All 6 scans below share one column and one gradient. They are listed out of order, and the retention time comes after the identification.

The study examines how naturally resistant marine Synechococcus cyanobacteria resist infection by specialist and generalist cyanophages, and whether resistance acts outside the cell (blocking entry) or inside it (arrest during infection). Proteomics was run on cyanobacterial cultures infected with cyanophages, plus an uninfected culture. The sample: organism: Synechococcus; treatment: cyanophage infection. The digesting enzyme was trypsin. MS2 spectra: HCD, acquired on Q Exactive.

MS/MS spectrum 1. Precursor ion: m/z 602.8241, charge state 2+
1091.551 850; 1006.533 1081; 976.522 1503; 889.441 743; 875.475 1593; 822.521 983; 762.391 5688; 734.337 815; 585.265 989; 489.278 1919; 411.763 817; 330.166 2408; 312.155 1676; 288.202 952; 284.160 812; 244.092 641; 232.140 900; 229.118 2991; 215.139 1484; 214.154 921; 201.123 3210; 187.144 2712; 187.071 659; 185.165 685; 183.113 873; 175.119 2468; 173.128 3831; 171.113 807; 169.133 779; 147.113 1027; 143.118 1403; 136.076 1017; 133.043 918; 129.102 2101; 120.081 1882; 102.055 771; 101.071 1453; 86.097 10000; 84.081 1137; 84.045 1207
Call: LDTLC[+57.0215]INSIR
Reliability: firm, 99%
Peak assignments:
1091.551 850 y9; 1006.533 1081 ?; 976.522 1503 y8; 889.441 743 ?; 875.475 1593 y7; 822.521 983 ?; 762.391 5688 y6; 734.337 815 ?; 585.265 989 b5-H2O; 489.278 1919 y4; 411.763 817 ?; 330.166 2408 b3; 312.155 1676 b3-H2O; 288.202 952 y2; 284.160 812 ?; 244.092 641 ?; 232.140 900 ?; 229.118 2991 b2; 215.139 1484 int. TL; 214.154 921 ?; 201.123 3210 a2; 187.144 2712 int. TL-CO; 187.071 659 ?; 185.165 685 ?; 183.113 873 ?; 175.119 2468 y1; 173.128 3831 ?; 171.113 807 ?; 169.133 779 ?; 147.113 1027 ?; 143.118 1403 ?; 136.076 1017 ?; 133.043 918 imm C(cam); 129.102 2101 ?; 120.081 1882 ?; 102.055 771 ?; 101.071 1453 ?; 86.097 10000 imm L/I; 84.081 1137 ?; 84.045 1207 ?
Elution time: 139.2 minutes

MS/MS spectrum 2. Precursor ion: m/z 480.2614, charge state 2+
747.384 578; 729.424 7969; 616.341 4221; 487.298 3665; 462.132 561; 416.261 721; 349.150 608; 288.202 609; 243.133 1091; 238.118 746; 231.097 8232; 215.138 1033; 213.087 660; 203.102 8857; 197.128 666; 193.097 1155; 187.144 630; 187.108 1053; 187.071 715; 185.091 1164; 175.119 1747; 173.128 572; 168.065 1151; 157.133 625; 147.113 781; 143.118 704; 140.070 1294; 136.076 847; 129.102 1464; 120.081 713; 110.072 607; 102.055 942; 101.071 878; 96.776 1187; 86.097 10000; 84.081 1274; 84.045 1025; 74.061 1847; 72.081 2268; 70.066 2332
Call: TELEAQLR
Reliability: firm, 99%
Peak assignments:
747.384 578 ?; 729.424 7969 y6; 616.341 4221 y5; 487.298 3665 y4; 462.132 561 ?; 416.261 721 y3; 349.150 608 ?; 288.202 609 y2; 243.133 1091 int. EL; 238.118 746 ?; 231.097 8232 b2; 215.138 1033 int. EL-CO; 213.087 660 b2-H2O; 203.102 8857 a2; 197.128 666 ?; 193.097 1155 ?; 187.144 630 ?; 187.108 1053 ?; 187.071 715 ?; 185.091 1164 ?; 175.119 1747 y1; 173.128 572 ?; 168.065 1151 ?; 157.133 625 ?; 147.113 781 ?; 143.118 704 ?; 140.070 1294 ?; 136.076 847 ?; 129.102 1464 ?; 120.081 713 ?; 110.072 607 ?; 102.055 942 imm E; 101.071 878 imm Q; 96.776 1187 ?; 86.097 10000 imm L/I; 84.081 1274 ?; 84.045 1025 imm E-H2O; 74.061 1847 a1; 72.081 2268 ?; 70.066 2332 ?
Elution time: 89.6 minutes

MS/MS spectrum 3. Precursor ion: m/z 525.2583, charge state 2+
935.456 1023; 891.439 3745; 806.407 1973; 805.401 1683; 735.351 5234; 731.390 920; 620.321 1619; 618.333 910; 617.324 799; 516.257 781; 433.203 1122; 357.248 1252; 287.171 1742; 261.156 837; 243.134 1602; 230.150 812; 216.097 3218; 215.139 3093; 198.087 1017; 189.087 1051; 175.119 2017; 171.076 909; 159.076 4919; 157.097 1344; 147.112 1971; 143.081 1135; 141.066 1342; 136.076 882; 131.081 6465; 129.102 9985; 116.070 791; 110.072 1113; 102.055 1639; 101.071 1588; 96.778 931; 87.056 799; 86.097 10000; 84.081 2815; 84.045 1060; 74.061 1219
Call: SAGVDSSDLAK
Reliability: firm, 99%
Peak assignments:
935.456 1023 ?; 891.439 3745 y9; 806.407 1973 ?; 805.401 1683 ?; 735.351 5234 y7; 731.390 920 ?; 620.321 1619 y6; 618.333 910 ?; 617.324 799 ?; 516.257 781 precursor-H2O^2; 433.203 1122 ?; 357.248 1252 ?; 287.171 1742 ?; 261.156 837 ?; 243.134 1602 ?; 230.150 812 ?; 216.097 3218 b3; 215.139 3093 ?; 198.087 1017 b3-H2O; 189.087 1051 ?; 175.119 2017 ?; 171.076 909 ?; 159.076 4919 b2; 157.097 1344 int. GV; 147.112 1971 y1; 143.081 1135 ?; 141.066 1342 b2-H2O; 136.076 882 ?; 131.081 6465 a2; 129.102 9985 y1-H2O; 116.070 791 ?; 110.072 1113 ?; 102.055 1639 ?; 101.071 1588 ?; 96.778 931 ?; 87.056 799 ?; 86.097 10000 imm L/I; 84.081 2815 imm K-NH3; 84.045 1060 ?; 74.061 1219 ?
Elution time: 65.2 minutes

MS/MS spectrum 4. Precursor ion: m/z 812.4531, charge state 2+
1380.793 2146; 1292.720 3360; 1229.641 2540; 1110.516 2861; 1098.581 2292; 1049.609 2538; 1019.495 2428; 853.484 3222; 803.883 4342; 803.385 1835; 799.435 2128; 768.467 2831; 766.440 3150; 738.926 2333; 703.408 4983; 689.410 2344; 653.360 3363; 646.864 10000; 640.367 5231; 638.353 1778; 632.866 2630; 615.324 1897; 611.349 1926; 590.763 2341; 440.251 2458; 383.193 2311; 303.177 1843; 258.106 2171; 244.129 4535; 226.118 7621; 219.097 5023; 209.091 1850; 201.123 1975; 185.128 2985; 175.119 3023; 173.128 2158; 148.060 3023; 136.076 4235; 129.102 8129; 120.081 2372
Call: DKPVSLKPAVDAALAE
Reliability: firm, 99%
Peak assignments:
1380.793 2146 ?; 1292.720 3360 b13; 1229.641 2540 ?; 1110.516 2861 ?; 1098.581 2292 ?; 1049.609 2538 ?; 1019.495 2428 ?; 853.484 3222 ?; 803.883 4342 ?; 803.385 1835 ?; 799.435 2128 ?; 768.467 2831 b7; 766.440 3150 ?; 738.926 2333 b15^2; 703.408 4983 b14^2; 689.410 2344 ?; 653.360 3363 ?; 646.864 10000 b13^2; 640.367 5231 b6; 638.353 1778 b13-NH3^2; 632.866 2630 ?; 615.324 1897 ?; 611.349 1926 b12^2; 590.763 2341 ?; 440.251 2458 b4; 383.193 2311 int. PAVD; 303.177 1843 ?; 258.106 2171 int. DAA; 244.129 4535 b2; 226.118 7621 b2-H2O; 219.097 5023 y2; 209.091 1850 ?; 201.123 1975 int. SL; 185.128 2985 int. AL; 175.119 3023 ?; 173.128 2158 int. SL-CO; 148.060 3023 y1; 136.076 4235 ?; 129.102 8129 ?; 120.081 2372 ?
Elution time: 138.1 minutes

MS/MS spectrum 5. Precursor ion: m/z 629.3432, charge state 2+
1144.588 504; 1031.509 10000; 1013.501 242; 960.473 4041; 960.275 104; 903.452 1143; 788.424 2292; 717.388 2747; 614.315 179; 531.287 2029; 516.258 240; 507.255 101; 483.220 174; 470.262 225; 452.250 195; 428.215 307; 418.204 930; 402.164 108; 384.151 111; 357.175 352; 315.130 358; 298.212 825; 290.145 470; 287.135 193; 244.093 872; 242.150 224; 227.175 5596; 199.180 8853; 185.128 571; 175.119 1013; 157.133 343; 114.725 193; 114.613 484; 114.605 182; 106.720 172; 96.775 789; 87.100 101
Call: LLAGDASVLQDR
Reliability: firm, 99%
Peak assignments:
1144.588 504 y11; 1031.509 10000 y10; 1013.501 242 y10-H2O; 960.473 4041 y9; 960.275 104 ?; 903.452 1143 y8; 788.424 2292 y7; 717.388 2747 y6; 614.315 179 ?; 531.287 2029 y4; 516.258 240 y10^2; 507.255 101 y10-H2O^2; 483.220 174 ?; 470.262 225 b5; 452.250 195 b5-H2O; 428.215 307 ?; 418.204 930 y3; 402.164 108 ?; 384.151 111 ?; 357.175 352 int. LQD; 315.130 358 int. AGDA; 298.212 825 b3; 290.145 470 y2; 287.135 193 ?; 244.093 872 int. QD; 242.150 224 int. LQ; 227.175 5596 b2; 199.180 8853 a2; 185.128 571 int. LA; 175.119 1013 y1; 157.133 343 int. LA-CO; 114.725 193 ?; 114.613 484 ?; 114.605 182 ?; 106.720 172 ?; 96.775 789 ?; 87.100 101 ?
Elution time: 126.2 minutes

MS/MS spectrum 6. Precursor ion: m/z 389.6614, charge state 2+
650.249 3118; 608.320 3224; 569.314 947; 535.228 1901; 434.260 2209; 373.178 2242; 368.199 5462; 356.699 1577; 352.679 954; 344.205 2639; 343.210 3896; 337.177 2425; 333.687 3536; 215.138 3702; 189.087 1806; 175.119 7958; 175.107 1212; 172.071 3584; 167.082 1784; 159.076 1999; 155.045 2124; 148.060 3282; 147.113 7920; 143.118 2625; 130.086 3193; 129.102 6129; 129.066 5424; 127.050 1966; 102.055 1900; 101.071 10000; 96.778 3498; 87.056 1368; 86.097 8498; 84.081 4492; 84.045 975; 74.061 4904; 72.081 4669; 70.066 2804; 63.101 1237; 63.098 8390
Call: GADAC[+57.0215]ER
Reliability: good, 90%
Peak assignments:
650.249 3118 y5; 608.320 3224 ?; 569.314 947 ?; 535.228 1901 y4; 434.260 2209 ?; 373.178 2242 ?; 368.199 5462 ?; 356.699 1577 ?; 352.679 954 ?; 344.205 2639 ?; 343.210 3896 ?; 337.177 2425 ?; 333.687 3536 ?; 215.138 3702 ?; 189.087 1806 ?; 175.119 7958 y1; 175.107 1212 ?; 172.071 3584 ?; 167.082 1784 ?; 159.076 1999 ?; 155.045 2124 ?; 148.060 3282 ?; 147.113 7920 ?; 143.118 2625 ?; 130.086 3193 ?; 129.102 6129 ?; 129.066 5424 b2; 127.050 1966 ?; 102.055 1900 imm E; 101.071 10000 a2; 96.778 3498 ?; 87.056 1368 ?; 86.097 8498 ?; 84.081 4492 ?; 84.045 975 imm E-H2O; 74.061 4904 ?; 72.081 4669 ?; 70.066 2804 ?; 63.101 1237 ?; 63.098 8390 ?
Elution time: 36.7 minutes